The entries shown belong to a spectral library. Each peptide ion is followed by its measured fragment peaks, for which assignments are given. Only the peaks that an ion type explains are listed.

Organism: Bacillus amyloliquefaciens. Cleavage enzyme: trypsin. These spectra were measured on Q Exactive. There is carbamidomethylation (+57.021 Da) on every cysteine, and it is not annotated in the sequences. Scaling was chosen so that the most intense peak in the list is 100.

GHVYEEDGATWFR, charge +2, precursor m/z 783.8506
110.071 11 immonium H
120.081 2 immonium F
136.076 4 immonium Y
159.092 2 immonium W
167.093 17 a2
175.118 8 y1
195.088 100 b2
263.139 2 internal VY
266.160 3 a3
276.145 4 b3-H2O
294.155 36 b3
322.187 2 y2
457.218 3 b4
586.264 3 b5
737.374 28 y6
852.395 11 y7
981.435 9 y8
1110.489 19 y9
1273.551 57 y10
1372.617 34 y11
Estimated confidence: 99%